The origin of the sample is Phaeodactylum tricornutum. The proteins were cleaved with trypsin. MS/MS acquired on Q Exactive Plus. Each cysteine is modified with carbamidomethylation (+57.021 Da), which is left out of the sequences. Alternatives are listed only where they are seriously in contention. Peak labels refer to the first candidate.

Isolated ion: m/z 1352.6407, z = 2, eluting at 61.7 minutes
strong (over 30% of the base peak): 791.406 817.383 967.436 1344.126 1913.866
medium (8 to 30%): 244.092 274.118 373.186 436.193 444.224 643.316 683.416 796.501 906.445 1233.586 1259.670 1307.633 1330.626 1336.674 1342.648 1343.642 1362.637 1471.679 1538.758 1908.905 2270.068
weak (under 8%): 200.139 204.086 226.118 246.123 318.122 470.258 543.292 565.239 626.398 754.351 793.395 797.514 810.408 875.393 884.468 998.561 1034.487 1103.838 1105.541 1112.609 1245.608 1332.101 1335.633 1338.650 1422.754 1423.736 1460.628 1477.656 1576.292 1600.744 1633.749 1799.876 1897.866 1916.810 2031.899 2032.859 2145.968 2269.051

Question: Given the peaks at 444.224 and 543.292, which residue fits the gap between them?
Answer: They sit 99.068 apart, and that matches valine (V) (residue mass 99.068).

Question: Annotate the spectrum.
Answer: 244.092 -> int(QD); 246.123 -> a2; 274.118 -> b2; 318.122 -> y2-NH3; 373.186 -> b3; 436.193 -> y3; 444.224 -> b4; 470.258 -> int(QDLL); 543.292 -> b5; 565.239 -> y4; 791.406 -> y6; 817.383 -> y13²⁺; 967.436 -> y16²⁺; 1034.487 -> y8; 1233.586 -> y10; 1342.648 -> b12; 1343.642 -> b12+i; 1344.126 -> p-NH3²⁺; 1362.637 -> y11; 1460.628 -> y12-NH3; 1471.679 -> b13; 1477.656 -> y12; 1633.749 -> y13; 1913.866 -> b17; 2269.051 -> b20

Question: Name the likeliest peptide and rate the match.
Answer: SWVAVLDANDRDEQAQDLLETCR 99%

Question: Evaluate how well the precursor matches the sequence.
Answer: Error in ppm: +4.1 (calculated m/z 1352.6352).

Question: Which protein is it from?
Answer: Uncharacterized protein (PTTT1_LOCUS22169, A0A8J9X2B5), residues 165 to 187.